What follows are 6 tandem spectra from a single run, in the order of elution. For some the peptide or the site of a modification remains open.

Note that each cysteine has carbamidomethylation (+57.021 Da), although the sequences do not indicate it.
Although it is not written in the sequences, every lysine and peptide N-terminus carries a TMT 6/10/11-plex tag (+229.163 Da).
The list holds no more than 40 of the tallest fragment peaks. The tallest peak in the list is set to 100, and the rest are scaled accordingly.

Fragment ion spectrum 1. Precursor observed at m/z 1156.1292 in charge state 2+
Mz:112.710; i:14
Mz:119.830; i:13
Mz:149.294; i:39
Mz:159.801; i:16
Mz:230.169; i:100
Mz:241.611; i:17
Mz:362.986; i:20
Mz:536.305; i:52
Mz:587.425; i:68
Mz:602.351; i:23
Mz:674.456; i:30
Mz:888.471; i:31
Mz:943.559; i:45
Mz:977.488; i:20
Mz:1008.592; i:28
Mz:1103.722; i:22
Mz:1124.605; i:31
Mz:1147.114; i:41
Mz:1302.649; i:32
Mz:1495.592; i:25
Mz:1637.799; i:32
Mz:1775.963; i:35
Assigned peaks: {"tag ion": 230.169, "y2": 536.305, "b1": 587.425, "b2": 674.456, "b5": 943.559, "y4": 1008.592, "parent-17(2+)": 1147.114, "b8": 1302.649}
Top candidate: KSPGDEDDKDCK at M+1
Chance of being right: 0.80
Next best: other (confidence 0.20)

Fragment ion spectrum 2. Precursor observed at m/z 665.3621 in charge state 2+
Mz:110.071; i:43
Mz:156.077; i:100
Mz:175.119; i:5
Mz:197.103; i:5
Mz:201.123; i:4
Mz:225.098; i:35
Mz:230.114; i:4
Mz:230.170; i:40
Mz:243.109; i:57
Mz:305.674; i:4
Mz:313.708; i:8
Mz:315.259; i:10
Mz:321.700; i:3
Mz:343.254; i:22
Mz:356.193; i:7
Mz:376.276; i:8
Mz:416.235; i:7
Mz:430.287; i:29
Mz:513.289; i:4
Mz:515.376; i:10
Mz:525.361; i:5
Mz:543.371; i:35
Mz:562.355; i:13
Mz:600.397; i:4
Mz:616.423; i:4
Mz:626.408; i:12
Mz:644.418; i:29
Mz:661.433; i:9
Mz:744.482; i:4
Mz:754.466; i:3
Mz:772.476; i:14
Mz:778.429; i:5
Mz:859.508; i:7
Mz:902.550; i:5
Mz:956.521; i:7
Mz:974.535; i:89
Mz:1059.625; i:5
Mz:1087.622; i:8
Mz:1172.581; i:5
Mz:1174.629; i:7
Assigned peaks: {"immonium H": 110.071, "y1": 156.077, "int SL": 201.123, "y2-18": 225.098, "int TQ": 230.114, "tag ion": 230.170, "y2": 243.109, "a1": 315.259, "b1": 343.254, "y3": 356.193, "b2": 430.287, "a3": 515.376, "b3-18": 525.361, "b3": 543.371, "a4": 616.423, "b4-18": 626.408, "b4": 644.418, "a5": 744.482, "b5-18": 754.466, "b5": 772.476, "b6": 859.508, "b7-18": 956.521, "b7": 974.535, "a8": 1059.625, "b8": 1087.622}
Top candidate: LSLTQSDISH
Chance of being right: 0.99
Mods: only the fixed ones; Molecular formula: C54[13C]4H97N14[15N]O20; Termini: one end was not made by the enzyme

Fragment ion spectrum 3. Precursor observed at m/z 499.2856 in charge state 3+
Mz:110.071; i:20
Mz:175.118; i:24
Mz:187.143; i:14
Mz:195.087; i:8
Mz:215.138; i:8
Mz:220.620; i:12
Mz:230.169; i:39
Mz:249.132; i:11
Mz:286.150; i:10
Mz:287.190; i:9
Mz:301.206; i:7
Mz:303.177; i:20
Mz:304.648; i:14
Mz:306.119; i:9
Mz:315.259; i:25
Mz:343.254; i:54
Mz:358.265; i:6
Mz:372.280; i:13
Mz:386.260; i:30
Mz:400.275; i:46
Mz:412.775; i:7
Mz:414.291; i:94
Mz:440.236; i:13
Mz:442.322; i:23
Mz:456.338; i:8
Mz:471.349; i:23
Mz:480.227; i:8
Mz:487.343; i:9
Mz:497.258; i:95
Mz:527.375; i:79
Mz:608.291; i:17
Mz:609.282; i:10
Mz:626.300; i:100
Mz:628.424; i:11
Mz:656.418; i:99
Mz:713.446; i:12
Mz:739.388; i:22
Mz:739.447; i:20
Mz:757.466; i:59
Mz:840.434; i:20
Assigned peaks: {"immonium H": 110.071, "y1": 175.118, "int TL-28": 187.143, "int GH": 195.087, "int TL": 215.138, "y3(2+)": 220.620, "tag ion": 230.169, "y4(2+)": 249.132, "y2-17": 286.150, "y2": 303.177, "y5-18(2+)": 304.648, "a1": 315.259, "b1": 343.254, "b2": 414.291, "y3": 440.236, "y4-17": 480.227, "y4": 497.258, "b3": 527.375, "y5-18": 608.291, "y5": 626.300, "a4": 628.424, "b4": 656.418, "y6": 739.388, "b5": 757.466, "y7": 840.434}
Top candidate: IALETLEGHQR
Chance of being right: 0.99
Mods: only the fixed ones; Molecular formula: C62[13C]4H111N18[15N]O20; Termini: one end was not made by the enzyme

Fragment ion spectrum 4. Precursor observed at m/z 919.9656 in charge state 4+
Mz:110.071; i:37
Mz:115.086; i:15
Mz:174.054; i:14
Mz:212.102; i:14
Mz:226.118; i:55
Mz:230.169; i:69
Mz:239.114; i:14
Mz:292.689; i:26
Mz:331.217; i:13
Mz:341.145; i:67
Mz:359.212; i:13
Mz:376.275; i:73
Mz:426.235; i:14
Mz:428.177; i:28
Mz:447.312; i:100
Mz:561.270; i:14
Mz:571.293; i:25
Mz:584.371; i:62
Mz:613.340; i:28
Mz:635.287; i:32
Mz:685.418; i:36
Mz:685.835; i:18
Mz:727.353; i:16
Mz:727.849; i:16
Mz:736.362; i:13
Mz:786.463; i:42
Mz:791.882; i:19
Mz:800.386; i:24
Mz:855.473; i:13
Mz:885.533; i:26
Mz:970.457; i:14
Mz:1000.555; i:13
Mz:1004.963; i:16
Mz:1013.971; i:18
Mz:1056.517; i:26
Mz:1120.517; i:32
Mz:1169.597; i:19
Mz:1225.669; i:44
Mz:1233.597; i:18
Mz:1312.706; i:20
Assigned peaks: {"immonium H": 110.071, "int PN": 212.102, "int QP": 226.118, "tag ion": 230.169, "int HT": 239.114, "y3(2+)": 292.689, "a1": 331.217, "int PNE": 341.145, "b1": 359.212, "y1": 376.275, "int SPQL": 426.235, "int PNES": 428.177, "y2": 447.312, "b3-64": 571.293, "y3": 584.371, "y9(2+)": 613.340, "b3": 635.287, "y4": 685.418, "b9(2+)": 685.835, "b10-18(2+)": 727.353, "b10-18(2+) 13C": 727.849, "b10(2+)": 736.362, "y5": 786.463, "b11(2+)": 800.386, "y6": 885.533, "b14(2+)": 970.457, "y7": 1000.555, "b15-18(2+)": 1004.963, "b15(2+)": 1013.971, "b7-64": 1056.517, "b7": 1120.517, "b8-64": 1169.597, "y9": 1225.669, "b8": 1233.597, "y10": 1312.706}
Top candidate: EM[Oxidation]EPLGW[Dioxidation]IHTQPNESPQLSPQDVTTHAK
Chance of being right: 0.85
Next best: other (confidence 0.15)
Mods: oxidation on M2 and dioxidation on W7; Molecular formula: C154[13C]8H252N40[15N]2O53S

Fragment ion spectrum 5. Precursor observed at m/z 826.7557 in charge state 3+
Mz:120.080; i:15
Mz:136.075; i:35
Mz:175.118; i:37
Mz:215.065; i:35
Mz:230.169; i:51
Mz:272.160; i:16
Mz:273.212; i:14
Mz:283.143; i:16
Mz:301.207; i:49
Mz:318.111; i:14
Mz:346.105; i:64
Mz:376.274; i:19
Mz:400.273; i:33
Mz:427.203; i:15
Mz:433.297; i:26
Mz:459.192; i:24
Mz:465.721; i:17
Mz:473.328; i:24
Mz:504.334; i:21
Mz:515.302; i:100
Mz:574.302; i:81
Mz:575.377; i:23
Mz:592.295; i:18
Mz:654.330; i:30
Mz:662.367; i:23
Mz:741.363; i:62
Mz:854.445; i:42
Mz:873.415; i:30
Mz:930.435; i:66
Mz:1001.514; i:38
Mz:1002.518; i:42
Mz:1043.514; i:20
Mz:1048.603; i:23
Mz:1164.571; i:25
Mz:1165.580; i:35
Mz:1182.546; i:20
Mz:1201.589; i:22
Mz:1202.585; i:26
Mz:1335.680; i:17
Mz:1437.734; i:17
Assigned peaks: {"immonium F": 120.080, "immonium Y": 136.075, "y1": 175.118, "tag ion": 230.169, "int GIT": 272.160, "y3": 427.203, "b3": 574.302, "y6": 654.330, "y7": 741.363, "y8": 854.445, "b6": 873.415, "b7": 930.435, "y9": 1001.514, "y9 13C": 1002.518, "b8": 1043.514, "y10": 1164.571, "y10 13C": 1165.580, "b10": 1201.589, "b10 13C": 1202.585}
Top candidate: ESQPSDGITGLYFLSGAVHDR
Chance of being right: 0.99
Mods: only the fixed ones; Molecular formula: C106[13C]4H169N28[15N]O36; Termini: one end was not made by the enzyme

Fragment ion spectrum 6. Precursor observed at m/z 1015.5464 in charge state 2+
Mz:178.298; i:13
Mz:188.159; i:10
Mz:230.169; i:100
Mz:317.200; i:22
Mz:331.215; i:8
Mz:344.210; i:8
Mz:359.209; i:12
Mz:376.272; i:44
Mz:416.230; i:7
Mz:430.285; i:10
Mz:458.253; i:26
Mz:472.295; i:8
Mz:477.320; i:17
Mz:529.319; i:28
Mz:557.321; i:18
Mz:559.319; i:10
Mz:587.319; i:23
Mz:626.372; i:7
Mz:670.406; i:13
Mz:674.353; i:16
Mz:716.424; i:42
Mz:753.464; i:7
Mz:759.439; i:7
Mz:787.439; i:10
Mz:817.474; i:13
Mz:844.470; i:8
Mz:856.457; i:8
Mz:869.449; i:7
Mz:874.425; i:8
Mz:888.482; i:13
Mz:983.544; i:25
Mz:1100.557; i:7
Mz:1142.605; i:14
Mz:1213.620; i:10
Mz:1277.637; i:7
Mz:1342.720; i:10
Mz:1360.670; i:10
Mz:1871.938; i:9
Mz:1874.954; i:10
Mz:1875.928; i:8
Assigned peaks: {"tag ion": 230.169, "b1": 344.210, "y1": 376.272, "b2": 458.253, "y2": 477.320, "a3": 529.319, "b3": 557.321, "b4": 670.406, "y4": 753.464, "b6": 856.457, "y9": 1360.670}
Top candidate: NNVLGEYEEYITK
Chance of being right: 0.99
Mods: only the fixed ones; Molecular formula: C86[13C]8H146N18[15N]2O29; Termini: one end was not made by the enzyme

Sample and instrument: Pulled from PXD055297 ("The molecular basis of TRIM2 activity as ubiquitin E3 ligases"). The study covers Homo sapiens and Mus musculus. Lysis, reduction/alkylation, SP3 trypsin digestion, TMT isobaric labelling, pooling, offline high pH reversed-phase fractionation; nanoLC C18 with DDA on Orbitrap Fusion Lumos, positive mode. Experimental condition: method: TMT isobaric labelling, high pH reversed-phase fractionation, nanoLC-MS/MS DDA; fraction: fraction 11. Digestion was done with trypsin. Tandem mass spectra were obtained by HCD.